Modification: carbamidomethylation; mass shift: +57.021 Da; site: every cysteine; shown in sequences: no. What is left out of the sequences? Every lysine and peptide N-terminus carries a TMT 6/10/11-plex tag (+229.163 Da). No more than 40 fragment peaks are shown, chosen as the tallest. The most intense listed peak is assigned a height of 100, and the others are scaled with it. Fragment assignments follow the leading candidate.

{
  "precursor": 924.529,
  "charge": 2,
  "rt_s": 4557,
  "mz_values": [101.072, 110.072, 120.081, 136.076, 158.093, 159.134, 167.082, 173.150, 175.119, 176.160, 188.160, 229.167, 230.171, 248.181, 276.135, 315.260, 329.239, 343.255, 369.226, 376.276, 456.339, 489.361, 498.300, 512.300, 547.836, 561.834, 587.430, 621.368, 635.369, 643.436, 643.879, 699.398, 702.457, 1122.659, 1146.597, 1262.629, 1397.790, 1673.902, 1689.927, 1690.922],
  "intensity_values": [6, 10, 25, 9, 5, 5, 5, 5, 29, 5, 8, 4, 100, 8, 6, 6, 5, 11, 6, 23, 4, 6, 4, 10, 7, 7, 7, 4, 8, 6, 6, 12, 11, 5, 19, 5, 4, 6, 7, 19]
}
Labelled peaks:
mz,ion
101.072,immonium Q
120.081,immonium F
136.076,immonium Y
158.093,y_1-NH3
175.119,y_1
230.171,intact tag
512.300,b_5^2
561.834,b_6^2
587.430,b_1
635.369,b_7^2
699.398,b_8^2
702.457,b_2
1122.659,b_6
1146.597,y_9
1397.790,b_8
Best hit: KDFSSVFQYLR, probability 99%
Modifications: only the fixed ones
Intensity explained: 59%
Cleavages seen: 7 of 10
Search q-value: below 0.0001
Protein: 3-hydroxyisobutyrate dehydrogenase, mitochondrial (Hibadh, Q99L13)
Residues: 320-330
Taxon: Mus musculus

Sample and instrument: Organism: Mus musculus. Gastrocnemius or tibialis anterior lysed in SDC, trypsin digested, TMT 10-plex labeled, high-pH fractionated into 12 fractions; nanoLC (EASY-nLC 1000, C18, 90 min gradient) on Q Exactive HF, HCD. Sample conditions: material: skeletal muscle. The digestion used trypsin. Note that the instrument was Q Exactive HF.